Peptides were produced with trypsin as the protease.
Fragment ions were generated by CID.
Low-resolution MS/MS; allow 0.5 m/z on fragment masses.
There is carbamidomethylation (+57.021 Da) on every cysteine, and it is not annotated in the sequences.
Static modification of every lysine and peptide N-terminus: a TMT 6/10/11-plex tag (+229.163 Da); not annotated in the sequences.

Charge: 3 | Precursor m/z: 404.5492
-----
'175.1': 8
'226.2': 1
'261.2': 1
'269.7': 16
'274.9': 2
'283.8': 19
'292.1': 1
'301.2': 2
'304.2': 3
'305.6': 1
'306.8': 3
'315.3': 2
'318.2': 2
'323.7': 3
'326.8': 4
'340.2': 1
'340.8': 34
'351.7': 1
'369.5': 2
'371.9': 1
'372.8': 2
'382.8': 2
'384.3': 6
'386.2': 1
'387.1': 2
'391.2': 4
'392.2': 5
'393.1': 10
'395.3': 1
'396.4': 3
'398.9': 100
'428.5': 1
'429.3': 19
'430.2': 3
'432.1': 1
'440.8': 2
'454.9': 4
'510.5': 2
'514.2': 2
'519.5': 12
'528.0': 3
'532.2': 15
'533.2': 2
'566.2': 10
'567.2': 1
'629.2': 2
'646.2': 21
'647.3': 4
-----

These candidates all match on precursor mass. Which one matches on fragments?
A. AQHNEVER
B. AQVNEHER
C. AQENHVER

AQHNEVER, listed as A.

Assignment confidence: 0.99
Identified fragments:
prec-H2O+++	398.9
b4++	340.8
y5	646.2
b3++	283.8
b2	429.3
y4	532.2
b7++	519.5
b3	566.2
y1	175.1
y6++	392.2
b6++	454.9
y5 isotope	647.3
b2 isotope	430.2
y2	304.2
y5++	323.7
y4-H2O	514.2
y5-NH3	629.2
y4 isotope	533.2
b3 isotope	567.2